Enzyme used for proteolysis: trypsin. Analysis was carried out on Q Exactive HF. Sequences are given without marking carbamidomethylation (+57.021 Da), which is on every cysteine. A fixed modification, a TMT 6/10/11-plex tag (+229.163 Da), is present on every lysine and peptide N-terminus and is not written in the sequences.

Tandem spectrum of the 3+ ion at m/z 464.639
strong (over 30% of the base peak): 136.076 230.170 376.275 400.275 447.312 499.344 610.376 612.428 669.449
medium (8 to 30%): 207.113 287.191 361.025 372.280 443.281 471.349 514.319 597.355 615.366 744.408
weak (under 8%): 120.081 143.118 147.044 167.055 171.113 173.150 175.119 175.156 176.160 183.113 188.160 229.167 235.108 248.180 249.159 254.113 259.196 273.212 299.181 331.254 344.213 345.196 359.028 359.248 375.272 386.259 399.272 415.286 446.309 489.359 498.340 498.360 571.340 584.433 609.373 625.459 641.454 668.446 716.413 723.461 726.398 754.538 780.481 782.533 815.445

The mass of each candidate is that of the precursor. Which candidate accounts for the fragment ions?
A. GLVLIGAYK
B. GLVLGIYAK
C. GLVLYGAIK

Option B.

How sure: high, 99%
Matched peaks: 376.275: y1, 447.312: y2, 610.376: y3, 723.461: y4, 780.481: y5, 287.191: b1, 400.275: b2, 499.344: b3, 612.428: b4, 669.449: b5, 782.533: b6, 359.248: y1-NH3, 259.196: a1, 372.280: a2, 471.349: a3, 584.433: a4, 641.454: a5, 754.538: a6, 143.118: int LG-CO, 171.113: int LG, 207.113: int YA-CO, 235.108: int YA, 136.076: Y immonium, 230.170: tag ion